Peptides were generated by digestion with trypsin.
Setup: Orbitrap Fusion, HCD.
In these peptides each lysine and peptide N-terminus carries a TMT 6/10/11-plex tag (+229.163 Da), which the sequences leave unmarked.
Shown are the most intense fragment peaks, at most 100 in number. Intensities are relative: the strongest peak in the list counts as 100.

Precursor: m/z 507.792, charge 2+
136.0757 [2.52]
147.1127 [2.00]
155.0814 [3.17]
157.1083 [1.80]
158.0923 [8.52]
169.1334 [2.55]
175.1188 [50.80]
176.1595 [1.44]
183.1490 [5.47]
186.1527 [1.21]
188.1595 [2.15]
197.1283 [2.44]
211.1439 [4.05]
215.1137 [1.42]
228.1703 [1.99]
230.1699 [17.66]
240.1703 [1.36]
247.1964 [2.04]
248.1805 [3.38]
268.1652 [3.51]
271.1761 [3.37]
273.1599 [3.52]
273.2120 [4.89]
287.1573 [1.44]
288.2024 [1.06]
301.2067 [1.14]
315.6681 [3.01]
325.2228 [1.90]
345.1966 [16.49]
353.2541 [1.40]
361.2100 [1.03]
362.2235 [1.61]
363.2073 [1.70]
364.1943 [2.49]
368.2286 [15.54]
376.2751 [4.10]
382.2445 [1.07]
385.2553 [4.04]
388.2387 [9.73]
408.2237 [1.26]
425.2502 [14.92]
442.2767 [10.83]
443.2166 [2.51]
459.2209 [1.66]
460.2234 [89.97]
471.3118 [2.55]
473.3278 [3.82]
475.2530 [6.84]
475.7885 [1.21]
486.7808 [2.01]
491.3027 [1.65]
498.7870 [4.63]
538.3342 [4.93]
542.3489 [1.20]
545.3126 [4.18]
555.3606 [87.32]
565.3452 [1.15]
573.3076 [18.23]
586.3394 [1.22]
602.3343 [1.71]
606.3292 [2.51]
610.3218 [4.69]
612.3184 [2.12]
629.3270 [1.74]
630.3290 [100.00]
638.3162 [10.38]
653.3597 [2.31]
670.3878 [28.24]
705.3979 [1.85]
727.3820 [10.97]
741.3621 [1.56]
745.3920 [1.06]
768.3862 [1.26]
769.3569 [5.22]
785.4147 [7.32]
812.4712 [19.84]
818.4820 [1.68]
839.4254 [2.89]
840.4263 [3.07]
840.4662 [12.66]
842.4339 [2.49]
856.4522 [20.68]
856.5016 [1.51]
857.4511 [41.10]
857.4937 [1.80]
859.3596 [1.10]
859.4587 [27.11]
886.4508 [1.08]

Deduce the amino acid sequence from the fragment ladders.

Converting the precursor at m/z 507.792 (2+) to neutral mass gives 1013.569 Da.

Starting from water plus a proton (19.018), the y series reads from the C-terminus:
y1 175.1188: +156.1010 = R
y2 288.2024: +113.0836 = L/I
y3 385.2553: +97.0529 = P
y4 442.2767: +57.0214 = G
y5 555.3606: +113.0839 = L/I
y6 670.3878: +115.0272 = D
From the last y ion up to MH+: 344.19 = D with the terminal +229.16

From the N-terminus, the b series, with one proton (1.007) as its origin:
b1 345.1966: +344.1893 = D with the terminal +229.16
b2 460.2234: +115.0268 = D
b3 573.3076: +113.0842 = L/I
b4 630.3290: +57.0214 = G
b5 727.3820: +97.0530 = P
b6 840.4662: +113.0842 = L/I
Going from the last b ion to the whole peptide (MH+ minus water): 156.10 = R

DDIGPLR is the matched peptide, and its calculated mass is 1013.571 Da. The mass differences alone cannot distinguish L from I.

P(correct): 99%
Assignments: 630.3290 b4 | 460.2234 b2 | 555.3606 y5 | 175.1188 y1 | 670.3878 y6 | 812.4712 a6 | 573.3076 b3 | 230.1699 whole tag | 345.1966 b1 | 368.2286 y3-NH3 | 425.2502 y4-NH3 | 840.4662 b6 | 727.3820 b5 | 442.2767 y4 | 158.0923 y1-NH3 | 183.1490 PL-CO internal | 538.3342 y5-NH3 | 498.7870 precursor-H2O 2+ | 545.3126 a3 | 211.1439 PL internal | 385.2553 y3 | 268.1652 IGP internal | 271.1761 y2-NH3 | 155.0814 GP internal | 653.3597 y6-NH3 | 612.3184 b4-H2O | 157.1083 y1-H2O | 602.3343 a4 | 288.2024 y2